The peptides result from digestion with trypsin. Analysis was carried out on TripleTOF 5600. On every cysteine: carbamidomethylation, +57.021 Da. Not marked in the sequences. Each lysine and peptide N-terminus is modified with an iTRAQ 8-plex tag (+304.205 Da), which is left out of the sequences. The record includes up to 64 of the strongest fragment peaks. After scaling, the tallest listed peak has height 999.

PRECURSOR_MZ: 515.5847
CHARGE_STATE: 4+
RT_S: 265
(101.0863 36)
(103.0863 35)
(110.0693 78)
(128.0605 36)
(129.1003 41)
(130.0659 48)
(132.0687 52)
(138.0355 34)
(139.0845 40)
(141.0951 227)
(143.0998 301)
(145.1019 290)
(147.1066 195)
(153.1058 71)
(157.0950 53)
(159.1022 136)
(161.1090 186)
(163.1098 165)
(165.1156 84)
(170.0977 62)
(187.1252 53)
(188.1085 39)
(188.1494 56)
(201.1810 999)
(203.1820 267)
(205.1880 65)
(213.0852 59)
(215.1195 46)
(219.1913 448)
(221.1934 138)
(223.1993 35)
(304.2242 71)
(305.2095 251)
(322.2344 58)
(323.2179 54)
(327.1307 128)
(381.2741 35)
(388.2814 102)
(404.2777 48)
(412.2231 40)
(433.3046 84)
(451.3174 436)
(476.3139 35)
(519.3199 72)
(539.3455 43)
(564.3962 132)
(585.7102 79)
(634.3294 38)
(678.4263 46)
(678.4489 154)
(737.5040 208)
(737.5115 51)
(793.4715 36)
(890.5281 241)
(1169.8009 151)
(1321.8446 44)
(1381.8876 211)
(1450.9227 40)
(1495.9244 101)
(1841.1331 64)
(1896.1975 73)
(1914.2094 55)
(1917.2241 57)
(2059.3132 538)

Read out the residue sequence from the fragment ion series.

Precursor: m/z 515.5847; charge: 4+; neutral mass: 2058.310 Da.

Starting from water plus a proton (19.018), the y series reads from the C-terminus:
y1 451.3174: +432.2996 = K(+304.21)
y2 564.3962: +113.0788 = L/I
y3 678.4489: +114.0527 = N
y4 793.4715: +115.0226 = perhaps D
y5 890.5281: +97.0566 = P
MH+ exceeds the last y ion by 1168.79, corresponding to perhaps K(+304.21) + K(+304.21), after taking off the terminal +304.21

b fragments, read from the N-terminus, starting with one proton (1.007):
b1 737.5115: +736.5042 = K(+304.21) with the terminal +304.21
b2 1169.8009: +432.2894 = K(+304.21)
b4 1381.8876: +212.0867 = possibly D + P
b5 1495.9244: +114.0368 = N
Final b -> MH+ less water: 545.38 = possibly K(+304.21) + L/I

Partial sequence: KKP<115.0226>NLK. L = Leu or Ile.

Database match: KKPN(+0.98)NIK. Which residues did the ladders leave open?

115.0226 = N(+0.98) (calculated 115.027)
Peptide mass: 2058.324 Da (calculated).

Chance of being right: 95%
Fragment annotation: 451.32 = y1; 564.40 = y2; 678.45 = y3; 793.47 = y4; 890.53 = y5; 737.51 = b1; 1169.80 = b2; 1381.89 = b4; 1495.92 = b5; 433.30 = y1-H2O; 305.21 = cleaved tag